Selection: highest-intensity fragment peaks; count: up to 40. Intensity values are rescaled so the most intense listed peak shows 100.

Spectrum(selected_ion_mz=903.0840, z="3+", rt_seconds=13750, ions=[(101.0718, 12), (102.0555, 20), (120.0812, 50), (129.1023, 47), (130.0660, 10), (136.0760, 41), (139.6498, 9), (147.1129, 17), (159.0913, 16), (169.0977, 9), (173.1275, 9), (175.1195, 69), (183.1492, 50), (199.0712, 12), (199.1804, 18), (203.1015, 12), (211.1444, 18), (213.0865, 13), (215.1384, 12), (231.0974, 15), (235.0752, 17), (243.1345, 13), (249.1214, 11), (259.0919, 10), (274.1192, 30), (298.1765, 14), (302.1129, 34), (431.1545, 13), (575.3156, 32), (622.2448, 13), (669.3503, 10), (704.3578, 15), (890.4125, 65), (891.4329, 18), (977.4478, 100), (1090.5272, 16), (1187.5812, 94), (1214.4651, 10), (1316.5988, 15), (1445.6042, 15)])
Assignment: DWEC(cam)MNSLLLEEPLSGEEALTDR
Match confidence: 90%
Other possibilities: n/a
Chemical formula: C114H179N29O43S2; Protein's organism: Homo sapiens; Neutral mass: 2706.230 Da; Residues whose order the peaks leave open: D1-W2, C4-E12, G16-E17, A19-D22
Assigned peaks:
mz,ion
175.1195,y1
575.3156,y5
704.3578,y6
890.4125,y8
977.4478,y9
1090.5272,y10
1187.5812,y11
302.1129,b2
431.1545,b3
274.1192,a2
183.1492,int PL-CO
211.1444,int PL
215.1384,int LT
231.0974,int EE-CO
243.1345,int LE
259.0919,int EE
298.1765,int PLS
102.0555,E immonium
159.0913,W immonium

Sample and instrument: In terms of species, the sample is from Homo sapiens. Recorded for this sample: strain: primary human umbilical vein endothelial cells (HUVEC); material: cells; extract: nuclear protein fraction; treatment: untreated control; method: Q Exactive, data-dependent label-free. Enzyme: trypsin. Fragmentation type: HCD.